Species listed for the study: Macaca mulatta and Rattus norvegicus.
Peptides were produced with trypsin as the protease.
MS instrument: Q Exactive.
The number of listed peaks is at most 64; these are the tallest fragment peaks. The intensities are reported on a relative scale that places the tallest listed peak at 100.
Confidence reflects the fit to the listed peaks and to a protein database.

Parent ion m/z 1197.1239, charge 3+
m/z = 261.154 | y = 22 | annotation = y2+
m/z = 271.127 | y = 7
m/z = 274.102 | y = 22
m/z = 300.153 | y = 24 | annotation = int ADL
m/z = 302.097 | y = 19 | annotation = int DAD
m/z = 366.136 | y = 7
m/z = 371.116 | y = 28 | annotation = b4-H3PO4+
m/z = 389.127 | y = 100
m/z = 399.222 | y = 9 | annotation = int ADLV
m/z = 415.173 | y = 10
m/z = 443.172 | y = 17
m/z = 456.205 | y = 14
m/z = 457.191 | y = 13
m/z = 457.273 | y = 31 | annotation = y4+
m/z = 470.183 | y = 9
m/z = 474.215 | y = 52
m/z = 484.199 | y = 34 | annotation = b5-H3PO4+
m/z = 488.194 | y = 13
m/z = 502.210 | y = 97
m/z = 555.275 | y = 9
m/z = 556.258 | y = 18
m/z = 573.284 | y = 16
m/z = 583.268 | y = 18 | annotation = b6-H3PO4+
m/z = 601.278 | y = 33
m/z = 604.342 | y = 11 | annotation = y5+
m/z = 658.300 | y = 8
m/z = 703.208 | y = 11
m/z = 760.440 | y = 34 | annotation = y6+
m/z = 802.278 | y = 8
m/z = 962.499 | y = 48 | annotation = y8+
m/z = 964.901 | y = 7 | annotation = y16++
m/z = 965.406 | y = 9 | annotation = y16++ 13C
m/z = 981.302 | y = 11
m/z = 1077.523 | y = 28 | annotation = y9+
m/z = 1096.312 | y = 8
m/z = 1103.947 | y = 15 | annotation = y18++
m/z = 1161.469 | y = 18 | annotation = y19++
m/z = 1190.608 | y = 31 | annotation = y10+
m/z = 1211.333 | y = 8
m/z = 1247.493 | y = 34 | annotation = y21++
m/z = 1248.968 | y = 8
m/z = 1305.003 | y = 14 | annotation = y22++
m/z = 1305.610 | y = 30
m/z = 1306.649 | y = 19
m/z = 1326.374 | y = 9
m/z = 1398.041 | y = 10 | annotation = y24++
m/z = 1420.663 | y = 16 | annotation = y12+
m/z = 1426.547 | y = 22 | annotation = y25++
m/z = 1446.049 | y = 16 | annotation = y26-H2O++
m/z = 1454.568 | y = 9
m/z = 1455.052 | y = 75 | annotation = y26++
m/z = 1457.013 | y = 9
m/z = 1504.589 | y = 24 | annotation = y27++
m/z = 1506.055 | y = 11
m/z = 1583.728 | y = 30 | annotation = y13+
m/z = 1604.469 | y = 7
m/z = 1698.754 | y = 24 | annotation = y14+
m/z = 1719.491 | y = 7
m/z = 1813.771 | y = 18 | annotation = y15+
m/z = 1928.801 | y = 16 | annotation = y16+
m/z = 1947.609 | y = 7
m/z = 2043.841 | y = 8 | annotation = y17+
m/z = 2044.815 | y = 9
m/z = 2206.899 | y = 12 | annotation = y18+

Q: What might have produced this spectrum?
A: S[+79.9663]DADLVGGGEDGDDYDDDDYDDIDSDRFPVNK
Assignment confidence: almost certain, 99%
Competing matches: none close

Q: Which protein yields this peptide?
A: Receptor-type tyrosine-protein phosphatase zeta (Ptprz1, Q62656, Rattus norvegicus), residues 1416 to 1447.

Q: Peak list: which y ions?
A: y2, y4, y5, y6, y8, y9, y10, y12, y13, y14, y15, y16, y17, y18, y19, y21, y22, y24, y25, y26 and y27.

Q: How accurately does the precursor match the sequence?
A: Compared with the calculated m/z (1197.1235), the error amounts to +0.4 ppm.